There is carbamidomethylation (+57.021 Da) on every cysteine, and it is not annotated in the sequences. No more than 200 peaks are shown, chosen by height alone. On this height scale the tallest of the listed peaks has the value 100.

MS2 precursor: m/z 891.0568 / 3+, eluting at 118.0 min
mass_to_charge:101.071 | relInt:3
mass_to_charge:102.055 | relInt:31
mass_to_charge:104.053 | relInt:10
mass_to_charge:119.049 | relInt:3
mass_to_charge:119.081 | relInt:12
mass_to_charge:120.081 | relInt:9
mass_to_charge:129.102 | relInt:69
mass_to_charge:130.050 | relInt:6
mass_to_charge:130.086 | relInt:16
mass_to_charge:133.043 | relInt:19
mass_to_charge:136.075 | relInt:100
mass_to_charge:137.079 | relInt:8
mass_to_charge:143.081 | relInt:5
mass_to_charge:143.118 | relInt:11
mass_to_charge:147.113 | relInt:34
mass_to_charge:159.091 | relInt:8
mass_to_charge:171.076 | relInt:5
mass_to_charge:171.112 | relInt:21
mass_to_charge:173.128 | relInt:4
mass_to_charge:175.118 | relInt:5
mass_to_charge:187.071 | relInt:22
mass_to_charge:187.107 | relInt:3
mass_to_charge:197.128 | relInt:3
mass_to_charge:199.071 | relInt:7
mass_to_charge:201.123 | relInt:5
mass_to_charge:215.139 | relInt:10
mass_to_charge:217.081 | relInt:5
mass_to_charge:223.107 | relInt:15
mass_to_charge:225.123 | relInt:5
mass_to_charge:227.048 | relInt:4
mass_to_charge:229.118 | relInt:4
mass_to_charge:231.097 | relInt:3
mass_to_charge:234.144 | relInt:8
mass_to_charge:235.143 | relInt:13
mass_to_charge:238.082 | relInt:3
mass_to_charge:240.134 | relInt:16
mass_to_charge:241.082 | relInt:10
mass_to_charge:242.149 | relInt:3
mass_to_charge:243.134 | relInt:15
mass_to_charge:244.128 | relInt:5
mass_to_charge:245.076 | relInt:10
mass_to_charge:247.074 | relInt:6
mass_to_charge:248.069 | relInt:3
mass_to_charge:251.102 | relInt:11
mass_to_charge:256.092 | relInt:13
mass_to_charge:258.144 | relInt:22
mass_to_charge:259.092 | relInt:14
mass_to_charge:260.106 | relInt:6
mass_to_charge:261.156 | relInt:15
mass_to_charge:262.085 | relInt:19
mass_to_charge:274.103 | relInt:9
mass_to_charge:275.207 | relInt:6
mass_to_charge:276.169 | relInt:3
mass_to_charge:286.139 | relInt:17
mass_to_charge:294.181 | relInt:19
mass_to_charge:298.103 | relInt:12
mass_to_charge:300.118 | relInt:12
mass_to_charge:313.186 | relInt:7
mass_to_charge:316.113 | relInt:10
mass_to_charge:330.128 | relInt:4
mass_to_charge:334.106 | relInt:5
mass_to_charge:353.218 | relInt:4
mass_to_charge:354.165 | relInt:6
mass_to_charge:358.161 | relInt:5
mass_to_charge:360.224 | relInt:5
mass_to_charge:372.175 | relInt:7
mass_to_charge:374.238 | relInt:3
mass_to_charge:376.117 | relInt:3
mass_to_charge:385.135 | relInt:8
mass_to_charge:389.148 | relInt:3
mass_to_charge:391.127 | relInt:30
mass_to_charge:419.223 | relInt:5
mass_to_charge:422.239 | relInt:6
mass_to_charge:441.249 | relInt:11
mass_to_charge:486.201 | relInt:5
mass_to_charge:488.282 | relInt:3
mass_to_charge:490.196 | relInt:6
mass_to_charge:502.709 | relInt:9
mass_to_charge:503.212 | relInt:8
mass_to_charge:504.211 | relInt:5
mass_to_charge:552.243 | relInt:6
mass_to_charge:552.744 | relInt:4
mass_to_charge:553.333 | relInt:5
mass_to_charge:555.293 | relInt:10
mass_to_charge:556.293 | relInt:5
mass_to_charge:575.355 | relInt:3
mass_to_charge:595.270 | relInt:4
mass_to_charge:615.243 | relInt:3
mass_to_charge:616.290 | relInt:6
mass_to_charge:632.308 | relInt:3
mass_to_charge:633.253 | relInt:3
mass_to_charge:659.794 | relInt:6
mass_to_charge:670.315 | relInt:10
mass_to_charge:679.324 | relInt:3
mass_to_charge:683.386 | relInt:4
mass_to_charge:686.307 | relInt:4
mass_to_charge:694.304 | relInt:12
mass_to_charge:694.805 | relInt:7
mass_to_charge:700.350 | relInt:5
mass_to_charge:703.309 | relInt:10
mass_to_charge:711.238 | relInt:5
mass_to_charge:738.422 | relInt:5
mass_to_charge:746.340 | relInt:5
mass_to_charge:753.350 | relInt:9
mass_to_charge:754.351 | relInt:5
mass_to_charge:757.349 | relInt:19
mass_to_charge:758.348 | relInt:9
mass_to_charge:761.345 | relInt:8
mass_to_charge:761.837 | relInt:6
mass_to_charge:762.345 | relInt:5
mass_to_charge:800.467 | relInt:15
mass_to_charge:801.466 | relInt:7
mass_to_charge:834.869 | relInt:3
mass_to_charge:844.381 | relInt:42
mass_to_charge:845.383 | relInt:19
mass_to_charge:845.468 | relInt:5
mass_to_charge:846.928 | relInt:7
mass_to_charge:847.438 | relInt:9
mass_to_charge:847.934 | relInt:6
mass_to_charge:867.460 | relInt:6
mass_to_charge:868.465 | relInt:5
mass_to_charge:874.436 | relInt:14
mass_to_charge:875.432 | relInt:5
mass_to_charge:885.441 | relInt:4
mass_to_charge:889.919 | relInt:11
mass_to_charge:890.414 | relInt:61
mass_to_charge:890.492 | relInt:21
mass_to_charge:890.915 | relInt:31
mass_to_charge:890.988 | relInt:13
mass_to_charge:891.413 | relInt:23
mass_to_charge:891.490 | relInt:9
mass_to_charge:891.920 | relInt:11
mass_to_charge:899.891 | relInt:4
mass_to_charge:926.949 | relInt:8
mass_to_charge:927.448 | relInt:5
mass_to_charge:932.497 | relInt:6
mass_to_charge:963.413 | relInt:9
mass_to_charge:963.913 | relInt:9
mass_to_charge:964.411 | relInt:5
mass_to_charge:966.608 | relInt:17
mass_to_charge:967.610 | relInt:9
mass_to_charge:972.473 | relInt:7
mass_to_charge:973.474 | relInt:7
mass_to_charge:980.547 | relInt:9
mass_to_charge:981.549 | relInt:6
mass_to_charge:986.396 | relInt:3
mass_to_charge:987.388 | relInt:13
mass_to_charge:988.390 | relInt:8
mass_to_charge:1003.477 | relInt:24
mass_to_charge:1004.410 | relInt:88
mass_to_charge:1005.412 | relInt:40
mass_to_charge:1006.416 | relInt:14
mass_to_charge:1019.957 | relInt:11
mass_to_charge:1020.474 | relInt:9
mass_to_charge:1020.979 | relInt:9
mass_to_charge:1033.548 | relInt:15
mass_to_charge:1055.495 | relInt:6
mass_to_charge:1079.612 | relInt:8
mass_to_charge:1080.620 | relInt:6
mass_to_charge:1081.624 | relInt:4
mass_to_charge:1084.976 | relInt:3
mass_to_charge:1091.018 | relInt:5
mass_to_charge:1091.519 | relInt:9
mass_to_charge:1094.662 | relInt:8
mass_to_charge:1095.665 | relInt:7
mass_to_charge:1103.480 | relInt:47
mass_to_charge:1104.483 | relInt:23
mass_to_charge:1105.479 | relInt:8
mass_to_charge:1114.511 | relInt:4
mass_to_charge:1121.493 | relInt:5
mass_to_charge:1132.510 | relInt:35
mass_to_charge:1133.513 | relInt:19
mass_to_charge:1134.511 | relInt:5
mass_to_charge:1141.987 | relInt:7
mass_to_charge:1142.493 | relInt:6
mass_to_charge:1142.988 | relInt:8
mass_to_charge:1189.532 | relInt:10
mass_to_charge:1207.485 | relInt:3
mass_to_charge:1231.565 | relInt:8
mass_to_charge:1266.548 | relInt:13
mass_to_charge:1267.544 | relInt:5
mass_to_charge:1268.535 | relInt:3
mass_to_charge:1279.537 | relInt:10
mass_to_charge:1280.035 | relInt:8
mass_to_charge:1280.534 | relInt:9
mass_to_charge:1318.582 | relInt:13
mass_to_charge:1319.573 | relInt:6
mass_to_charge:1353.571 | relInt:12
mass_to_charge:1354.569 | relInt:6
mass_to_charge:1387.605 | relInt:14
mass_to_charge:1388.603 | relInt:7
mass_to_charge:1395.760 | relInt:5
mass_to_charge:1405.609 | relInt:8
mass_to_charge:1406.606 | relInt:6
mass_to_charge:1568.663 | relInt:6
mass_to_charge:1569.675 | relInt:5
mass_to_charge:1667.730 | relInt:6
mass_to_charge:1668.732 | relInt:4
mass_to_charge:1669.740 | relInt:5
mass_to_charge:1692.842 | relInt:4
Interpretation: KIGSMDELEEGESYVCSSDNFFK
Confidence: 99%
Not ruled out: n/a
PTMs: only the fixed ones
Theoretical neutral mass: 2670.1465 Da
Intensity explained: 61%
Bonds covered: 17 of 22
Source protein: Neuronal migration protein doublecortin (DCX, O43602)
Location: 112-134
Taxon: Homo sapiens
Precursor neutral mass: 2670.149 Da
Order not fixed by the main ion series: K1-D6
Peaks accounted for:
  102.055 E immonium
  104.053 M immonium
  120.081 F immonium
  129.102 y1-H2O+
  130.086 y1-NH3+
  133.043 C(cam) immonium
  136.075 Y immonium
  137.079 Y immonium isotope
  143.118 internal IG-CO
  147.113 y1+
  171.112 internal IG
  187.071 internal EG
  199.071 internal ES-H2O
  215.139 internal EL-CO
  217.081 internal ES
  223.107 internal SY-CO
  225.123 internal EL-H2O
  231.097 internal EE-CO
  240.134 internal IGS-H2O
  241.082 internal EE-H2O
  243.134 internal EL
  245.076 internal DE
  247.074 internal MD
  248.069 internal CS
  251.102 internal SY
  256.092 internal GES-H2O
  258.144 internal IGS
  259.092 internal EE
  260.106 internal VC
  274.103 internal GES
  276.169 y2-H2O+
  294.181 y2+
  298.103 internal EEG-H2O
  316.113 internal EEG
  334.106 internal SMD
  358.161 internal DEL
  372.175 b7-H2O++
  376.117 internal MDE
  391.127 internal GSMD
  441.249 y3+
  502.709 y8++
  503.212 y8++ isotope
  552.243 y9++
  552.744 y9++ isotope
  555.293 y4+
  556.293 y4+ isotope
  595.270 b11++
  632.308 b6+
  659.794 b12++
  670.315 y5+
  694.304 b13-H2O++
  694.805 b13-H2O++ isotope
  703.309 b13++
  757.349 y6+
  758.348 y6+ isotope
  761.345 b7+
  762.345 b7+ isotope
  844.381 y7+
  845.383 y7+ isotope
  874.436 b8+
  875.432 b8+ isotope
  986.396 y8-H2O+
  987.388 y8-NH3+
  988.390 y8-NH3+ isotope
  1003.477 b9+
  1004.410 y8+
  1005.412 y8+ isotope
  1006.416 y8+ 2nd isotope
  1103.480 y9+
  1104.483 y9+ isotope
  1105.479 y9+ 2nd isotope
  1114.511 b10-H2O+
  1132.510 b10+
  1133.513 b10+ isotope
  1134.511 b10+ 2nd isotope
  1189.532 b11+
  1266.548 y10+
  1267.544 y10+ isotope
  1318.582 b12+
  1353.571 y11+
  1354.569 y11+ isotope
  1387.605 b13-H2O+
  1388.603 b13-H2O+ isotope
  1405.609 b13+
  1406.606 b13+ isotope
  1568.663 b14+
  1569.675 b14+ isotope
  1667.730 b15+
  1668.732 b15+ isotope
  1669.740 b15+ 2nd isotope

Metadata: Taxon: Homo sapiens. Experimental condition: method: strong cation exchange fractionation; extract: strong cation exchange peptide fraction; fraction: SCX fraction 5. Protease used: trypsin. The fragments were produced by HCD.